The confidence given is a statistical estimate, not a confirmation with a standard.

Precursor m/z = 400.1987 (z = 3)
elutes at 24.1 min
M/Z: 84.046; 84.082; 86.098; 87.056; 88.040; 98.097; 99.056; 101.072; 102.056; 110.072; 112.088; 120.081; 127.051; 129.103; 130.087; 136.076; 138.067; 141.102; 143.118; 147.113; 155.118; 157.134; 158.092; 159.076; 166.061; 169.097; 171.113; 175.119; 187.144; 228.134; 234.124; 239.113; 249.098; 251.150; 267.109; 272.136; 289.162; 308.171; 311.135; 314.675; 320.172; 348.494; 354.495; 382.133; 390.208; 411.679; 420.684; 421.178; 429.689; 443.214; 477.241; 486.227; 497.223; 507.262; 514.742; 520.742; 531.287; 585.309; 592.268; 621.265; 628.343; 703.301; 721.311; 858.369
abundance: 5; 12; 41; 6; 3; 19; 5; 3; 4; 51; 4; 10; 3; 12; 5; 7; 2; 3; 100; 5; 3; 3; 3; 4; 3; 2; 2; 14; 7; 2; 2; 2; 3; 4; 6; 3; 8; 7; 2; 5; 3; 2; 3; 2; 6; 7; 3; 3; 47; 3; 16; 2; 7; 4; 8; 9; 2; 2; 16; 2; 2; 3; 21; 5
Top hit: (+57.02)-LGIHEDSTNR
Confidence: 85%
Molecular formula: C48H79N17O19
Theoretical neutral mass: 1197.5738 Da
Bonds covered: 9 of 9
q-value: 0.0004
Neutral mass: 1197.574 Da
Assignments: 175.12: y1, 289.16: y2, 390.21: y3, 477.24: y4, 592.27: y5, 721.31: y6, 858.37: y7, 429.69: y7++, 486.23: y8++, 514.74: y9++, 171.11: b1, 228.13: b2, 158.09: y1-NH3, 272.14: y2-NH3, 703.30: y6-H2O, 420.68: y7-H2O++, 421.18: y7-NH3++, 143.12: a1, 239.11: int. HE-CO, 249.10: int. HE-H2O, 251.15: int. IH, 267.11: int. HE, 308.17: int. GIH, 382.13: int. HED, 84.05: imm. E-H2O, 86.10: imm. L/I, 87.06: imm. N, 88.04: imm. D, 102.06: imm. E, 110.07: imm. H, 112.09: imm. R-NH3

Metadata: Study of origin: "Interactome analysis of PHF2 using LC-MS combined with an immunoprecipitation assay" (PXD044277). The sample was prepared from Homo sapiens. Experimental condition: strain: HepG2; material: cells; genotype: overexpression of Flag/SBP-tagged PHF2; extract: anti-Flag affinity pull-down; treatment: bait: Flag/SBP-PHF2. Digestion enzyme: trypsin. MS2 spectra: HCD, acquired on Q Exactive.